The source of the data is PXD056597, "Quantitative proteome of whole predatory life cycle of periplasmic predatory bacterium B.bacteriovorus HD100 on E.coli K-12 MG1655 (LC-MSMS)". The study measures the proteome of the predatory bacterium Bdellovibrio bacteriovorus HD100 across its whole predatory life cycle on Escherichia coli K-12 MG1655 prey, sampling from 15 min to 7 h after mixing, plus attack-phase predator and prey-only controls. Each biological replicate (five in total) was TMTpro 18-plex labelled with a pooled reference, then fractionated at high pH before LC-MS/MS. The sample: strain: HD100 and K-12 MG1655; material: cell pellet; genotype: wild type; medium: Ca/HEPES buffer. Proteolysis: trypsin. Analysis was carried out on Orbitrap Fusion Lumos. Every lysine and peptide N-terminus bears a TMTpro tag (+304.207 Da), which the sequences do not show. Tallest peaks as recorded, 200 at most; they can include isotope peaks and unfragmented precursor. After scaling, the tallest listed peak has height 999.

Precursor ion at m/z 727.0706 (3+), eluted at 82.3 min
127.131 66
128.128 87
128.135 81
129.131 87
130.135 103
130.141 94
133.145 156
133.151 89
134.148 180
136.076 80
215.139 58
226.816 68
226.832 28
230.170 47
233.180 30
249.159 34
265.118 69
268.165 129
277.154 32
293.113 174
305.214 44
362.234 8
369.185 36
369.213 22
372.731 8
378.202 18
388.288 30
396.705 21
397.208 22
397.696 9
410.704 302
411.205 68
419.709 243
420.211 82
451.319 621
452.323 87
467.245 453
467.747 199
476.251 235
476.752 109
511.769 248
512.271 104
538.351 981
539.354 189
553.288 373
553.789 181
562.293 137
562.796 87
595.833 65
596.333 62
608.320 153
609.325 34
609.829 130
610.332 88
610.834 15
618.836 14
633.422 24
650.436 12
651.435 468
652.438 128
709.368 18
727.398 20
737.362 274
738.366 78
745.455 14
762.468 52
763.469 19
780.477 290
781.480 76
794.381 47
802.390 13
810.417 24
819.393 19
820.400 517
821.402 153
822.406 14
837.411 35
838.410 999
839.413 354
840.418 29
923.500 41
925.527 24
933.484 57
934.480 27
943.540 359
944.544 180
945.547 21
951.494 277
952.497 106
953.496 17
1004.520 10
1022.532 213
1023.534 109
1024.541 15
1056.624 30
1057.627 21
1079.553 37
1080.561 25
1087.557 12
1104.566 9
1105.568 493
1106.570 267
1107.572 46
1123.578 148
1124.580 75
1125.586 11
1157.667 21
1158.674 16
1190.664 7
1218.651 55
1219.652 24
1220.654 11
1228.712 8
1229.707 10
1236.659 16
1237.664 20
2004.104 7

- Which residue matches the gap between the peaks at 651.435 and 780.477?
  The spacing comes out at 129.042. That corresponds to glutamate (E), residue mass 129.043.

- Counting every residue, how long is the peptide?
  It has 14 residues.

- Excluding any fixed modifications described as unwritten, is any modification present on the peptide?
  The answer is no.

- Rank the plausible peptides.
  TSDETIATIYELSK
Conf.: high, 99%

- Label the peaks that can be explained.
  451.319 [y1] | 538.351 [y2] | 651.435 [y3] | 780.477 [y4] | 943.540 [y5] | 1056.624 [y6] | 1157.667 [y7] | 1228.712 [y8] | 608.320 [b3] | 737.362 [b4] | 838.410 [b5] | 951.494 [b6] | 1022.532 [b7] | 1123.578 [b8] | 1236.659 [b9] | 633.422 [y3-H2O] | 762.468 [y4-H2O] | 925.527 [y5-H2O] | 820.400 [b5-H2O] | 933.484 [b6-H2O] | 1004.520 [b7-H2O] | 1105.568 [b8-H2O] | 1218.651 [b9-H2O] | 709.368 [a4] | 810.417 [a5] | 923.500 [a6] | 215.139 [internal-TI] | 249.159 [internal-IY-CO] | 265.118 [internal-YE-CO] | 277.154 [internal-IY] | 293.113 [internal-YE] | 378.202 [internal-TIY] | 136.076 [imm. Y] | 305.214 [whole tag] | 127.131 [reporter ion] | 128.128 [reporter ion] | 128.135 [reporter ion] | 129.131 [reporter ion] | 130.135 [reporter ion] | 130.141 [reporter ion] | 133.145 [reporter ion] | 133.151 [reporter ion] | 134.148 [reporter ion] | 452.323 [y1 isotope] | 539.354 [y2 isotope] | 609.325 [b3 isotope] | 652.438 [y3 isotope] | 738.366 [b4 isotope] | 763.469 [y4-H2O isotope] | 781.480 [y4 isotope] | 821.402 [b5-H2O isotope] | 822.406 [b5-H2O 2nd isotope] | 839.413 [b5 isotope] | 840.418 [b5 2nd isotope] | 934.480 [b6-H2O isotope] | 944.544 [y5 isotope] | 945.547 [y5 2nd isotope] | 952.497 [b6 isotope] | 953.496 [b6 2nd isotope] | 1023.534 [b7 isotope] | 1024.541 [b7 2nd isotope] | 1057.627 [y6 isotope] | 1106.570 [b8-H2O isotope] | 1107.572 [b8-H2O 2nd isotope] | 1124.580 [b8 isotope] | 1125.586 [b8 2nd isotope] | 1158.674 [y7 isotope] | 1219.652 [b9-H2O isotope] | 1220.654 [b9-H2O 2nd isotope] | 1229.707 [y8 isotope] | 1237.664 [b9 isotope]